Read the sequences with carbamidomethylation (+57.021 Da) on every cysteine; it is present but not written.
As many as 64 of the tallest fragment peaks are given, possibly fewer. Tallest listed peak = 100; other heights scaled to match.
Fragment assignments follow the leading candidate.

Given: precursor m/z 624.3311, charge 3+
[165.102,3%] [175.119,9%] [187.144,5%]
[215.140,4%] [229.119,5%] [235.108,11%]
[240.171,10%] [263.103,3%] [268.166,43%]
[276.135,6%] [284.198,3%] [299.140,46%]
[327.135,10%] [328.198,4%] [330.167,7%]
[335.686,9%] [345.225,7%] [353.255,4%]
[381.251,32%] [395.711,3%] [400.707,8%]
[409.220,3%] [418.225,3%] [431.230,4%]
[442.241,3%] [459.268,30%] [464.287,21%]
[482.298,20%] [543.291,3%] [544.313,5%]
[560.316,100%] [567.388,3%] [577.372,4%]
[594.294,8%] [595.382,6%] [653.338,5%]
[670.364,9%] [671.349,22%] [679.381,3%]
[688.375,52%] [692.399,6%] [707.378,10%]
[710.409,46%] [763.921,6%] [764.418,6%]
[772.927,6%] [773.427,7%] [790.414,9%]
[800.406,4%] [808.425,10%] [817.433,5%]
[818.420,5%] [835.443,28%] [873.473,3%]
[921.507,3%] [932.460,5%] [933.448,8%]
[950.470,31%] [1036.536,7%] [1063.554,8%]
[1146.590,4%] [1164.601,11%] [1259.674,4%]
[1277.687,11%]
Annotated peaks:
- 175.119: y1 +R
- 345.225: y2 +K(ac)
- 459.268: y3 +N
- 560.316: y4 +T
- 688.375: y5 +Q
- 835.443: y6 +F
- 418.225: y6^2+
- 950.470: y7 +D
- 1063.554: y8 +L
- 1164.601: y9 +T
- 1277.687: y10 +L
- 772.927: y12^2+ +PK(ac)
- 327.135: b2 +YY
- 594.294: b4 +PK(ac)
- 707.378: b5 +L
- 808.425: b6 +T
- 921.507: b7 +L
- 1036.536: b8 +D
- 328.198: y2-NH3
- 442.241: y3-NH3
- 543.291: y4-NH3
- 670.364: y5-H2O
- 671.349: y5-NH3
- 335.686: y5-H2O^2+
- 817.433: y6-H2O
- 818.420: y6-NH3
- 409.220: y6-H2O^2+
- 932.460: y7-H2O
- 933.448: y7-NH3
- 1146.590: y9-H2O
- 1259.674: y10-H2O
- 763.921: y12-H2O^2+
- 764.418: y12-NH3^2+
- 790.414: b6-H2O
- 395.711: b6-H2O^2+
- 299.140: a2
- 679.381: a5
- 187.144: internal-LT-CO
- 215.140: internal-LT
- 229.119: internal-LD
- 235.108: internal-DF-CO
- 240.171: internal-PK(ac)-CO
- 263.103: internal-DF
- 268.166: internal-PK(ac)
- 276.135: internal-FQ
- 284.198: internal-K(ac)L
- 330.167: internal-TLD
- 381.251: internal-PK(ac)L
- 431.230: internal-YPK(ac)
- 482.298: internal-PK(ac)LT
- 544.313: internal-YPK(ac)L
- 595.382: internal-PK(ac)LTL
- 710.409: internal-PK(ac)LTLD
- 773.427: y12^2+ 13C
Potential peptides:
1) YYPK(ac)LTLDFQTNK(ac)R | 0.90
Modified residues: acetylation on K4 and acetylation on K13
Molecular formula: C87H131N21O25
Precursor error: +4.8 ppm
Intensity explained: 92%

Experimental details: Sample from Saccharomyces cerevisiae. Peptides were produced with trypsin as the protease. Data were collected with HCD fragmentation on Orbitrap Eclipse.